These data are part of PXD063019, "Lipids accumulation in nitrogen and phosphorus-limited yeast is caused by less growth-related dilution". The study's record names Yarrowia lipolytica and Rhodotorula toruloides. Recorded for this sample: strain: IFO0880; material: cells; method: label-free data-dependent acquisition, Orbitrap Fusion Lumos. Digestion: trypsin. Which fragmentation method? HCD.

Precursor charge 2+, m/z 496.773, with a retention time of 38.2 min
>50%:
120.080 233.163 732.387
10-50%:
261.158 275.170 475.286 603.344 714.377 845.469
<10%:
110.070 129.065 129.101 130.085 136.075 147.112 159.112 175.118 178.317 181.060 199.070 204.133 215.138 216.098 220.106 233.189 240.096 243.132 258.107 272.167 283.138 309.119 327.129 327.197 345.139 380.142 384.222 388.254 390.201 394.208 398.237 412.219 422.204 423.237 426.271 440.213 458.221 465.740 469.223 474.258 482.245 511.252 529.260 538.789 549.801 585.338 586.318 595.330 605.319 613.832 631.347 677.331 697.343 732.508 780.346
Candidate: FIEQSLAGK [0.99]
Mods: none
Bonds covered: 8 of 8
Precursor neutral mass: 991.531 Da
Order taken from the database: none
Matched peaks: {"147.11": "y1 +K", "204.13": "y2 +G", "275.17": "y3 +A", "388.25": "y4 +L", "475.29": "y5 +S", "603.34": "y6 +Q", "732.39": "y7 +E", "845.47": "y8 +I", "423.24": "y8(2+)", "261.16": "b2 +FI", "390.20": "b3 +E", "129.10": "y1-H2O", "130.09": "y1-NH3", "585.34": "y6-H2O", "586.32": "y6-NH3", "714.38": "y7-H2O", "233.16": "a2", "129.07": "int(AG)", "215.14": "int(IE-CO)", "216.10": "int(QS)", "240.10": "int(EQ-H2O)", "243.13": "int(IE)", "258.11": "int(EQ)", "327.13": "int(EQS-H2O)", "345.14": "int(EQS)", "458.22": "int(IEQS)", "120.08": "F immonium"}